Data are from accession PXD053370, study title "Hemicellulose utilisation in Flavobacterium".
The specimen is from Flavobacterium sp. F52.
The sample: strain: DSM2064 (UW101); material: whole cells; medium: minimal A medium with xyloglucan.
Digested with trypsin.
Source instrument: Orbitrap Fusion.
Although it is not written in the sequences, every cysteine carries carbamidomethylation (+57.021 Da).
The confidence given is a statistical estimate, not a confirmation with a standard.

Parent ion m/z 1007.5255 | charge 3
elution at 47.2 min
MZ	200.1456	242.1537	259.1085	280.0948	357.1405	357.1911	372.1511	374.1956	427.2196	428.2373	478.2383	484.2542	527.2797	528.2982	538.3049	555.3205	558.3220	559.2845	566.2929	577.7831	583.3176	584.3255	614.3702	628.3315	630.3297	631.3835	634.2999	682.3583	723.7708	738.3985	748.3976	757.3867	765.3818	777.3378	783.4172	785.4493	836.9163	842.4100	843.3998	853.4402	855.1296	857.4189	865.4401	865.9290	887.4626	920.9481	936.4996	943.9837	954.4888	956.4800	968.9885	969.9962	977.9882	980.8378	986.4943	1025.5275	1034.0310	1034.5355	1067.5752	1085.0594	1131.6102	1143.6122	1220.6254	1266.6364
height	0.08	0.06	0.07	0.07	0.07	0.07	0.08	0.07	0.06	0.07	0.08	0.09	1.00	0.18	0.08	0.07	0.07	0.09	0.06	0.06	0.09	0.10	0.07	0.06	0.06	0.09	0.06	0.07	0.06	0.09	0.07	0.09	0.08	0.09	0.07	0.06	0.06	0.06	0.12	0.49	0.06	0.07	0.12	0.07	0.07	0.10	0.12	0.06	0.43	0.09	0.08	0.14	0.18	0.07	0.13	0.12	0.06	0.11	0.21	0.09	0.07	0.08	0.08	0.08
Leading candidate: NLQQVEELAEQIIGM(+15.99)QLITPQTPPEGK (very likely)
Modified residues: oxidation on M15 | Calculated mass: 3019.5536 Da | Error: +0.4 ppm | Bonds covered: 8 of 26 | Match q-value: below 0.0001 | Protein: Succinate--CoA ligase [ADP-forming] subunit beta (sucC, A0AAC9CYZ6) | Measured neutral mass: 3019.555 Da | Order taken from the database: N1-Q4, E6-L8, E10-L17, I18-T19, P20-Q21, P23-K27
Peak annotations:
427.2196 y8++
484.2542 b4
527.2797 y5
555.3205 a5
566.2929 b5-NH3
583.3176 b5
628.3315 y6
853.4402 y8
954.4888 b8
1025.5275 b9
1034.0310 y19++
1034.5355 y19++ iso1
1067.5752 y10